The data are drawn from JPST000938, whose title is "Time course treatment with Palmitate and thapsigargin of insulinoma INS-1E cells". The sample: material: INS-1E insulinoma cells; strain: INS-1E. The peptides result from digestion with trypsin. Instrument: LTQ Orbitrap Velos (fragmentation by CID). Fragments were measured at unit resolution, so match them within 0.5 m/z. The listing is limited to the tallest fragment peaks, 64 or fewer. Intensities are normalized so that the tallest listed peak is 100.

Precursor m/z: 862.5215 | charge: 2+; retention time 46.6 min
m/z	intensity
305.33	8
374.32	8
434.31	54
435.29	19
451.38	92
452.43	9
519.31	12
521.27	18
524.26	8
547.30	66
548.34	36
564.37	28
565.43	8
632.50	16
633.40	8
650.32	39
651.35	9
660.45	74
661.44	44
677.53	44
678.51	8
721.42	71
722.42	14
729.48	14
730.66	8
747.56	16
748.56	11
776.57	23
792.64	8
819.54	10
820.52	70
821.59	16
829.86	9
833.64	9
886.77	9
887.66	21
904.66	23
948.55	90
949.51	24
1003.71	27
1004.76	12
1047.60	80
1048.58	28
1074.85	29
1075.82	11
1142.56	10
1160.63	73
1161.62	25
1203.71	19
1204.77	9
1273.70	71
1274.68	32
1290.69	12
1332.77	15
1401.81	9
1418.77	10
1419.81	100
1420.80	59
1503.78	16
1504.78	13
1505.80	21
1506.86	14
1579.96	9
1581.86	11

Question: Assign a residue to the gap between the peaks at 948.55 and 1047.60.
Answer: The gap equals 99.05 and corresponds to valine (V), which has a residue mass of 99.07.

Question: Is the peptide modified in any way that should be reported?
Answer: Yes, as follows: an iTRAQ 8-plex tag on the N-terminus and an iTRAQ 8-plex tag on K10.

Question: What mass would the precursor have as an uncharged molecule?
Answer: 1723.028 Da, which is the difference m/z − 1.00728 multiplied by 2.

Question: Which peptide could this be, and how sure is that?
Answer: [+304.2054]-SEEAVQVLIK[+304.2054]
How sure: very strong

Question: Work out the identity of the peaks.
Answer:
y1-NH3 434.31
y1-NH3+i 435.29
y1 451.38
y1+i 452.43
b2 521.27
y2 564.37
y2+i 565.43
b3-H2O 632.50
b3-H2O+i 633.40
b3 650.32
b3+i 651.35
y3-NH3 660.45
y3 677.53
y3+i 678.51
b4 721.42
b4+i 722.42
y4 776.57
b5 820.52
b5+i 821.59
y5-NH3 887.66
y5 904.66
b6 948.55
b6+i 949.51
y6 1003.71
y6+i 1004.76
b7 1047.60
b7+i 1048.58
y7 1074.85
y7+i 1075.82
b8 1160.63
b8+i 1161.62
y8 1203.71
y8+i 1204.77
b9 1273.70
b9+i 1274.68
y9 1332.77

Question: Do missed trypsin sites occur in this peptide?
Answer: No missed sites.

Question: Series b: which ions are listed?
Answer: b2, b3, b4, b5, b6, b7, b8 and b9.

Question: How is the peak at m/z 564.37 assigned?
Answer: What appears at m/z 564.37 is y2, namely the last 2 residues (IK), charge 1+.

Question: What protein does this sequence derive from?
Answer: Uncharacterized protein RGD1561893_predicted (RGD1561893_predicted, A6IP01, Rattus norvegicus), residues 86 to 95; the same sequence is also encoded elsewhere (other genes: 1).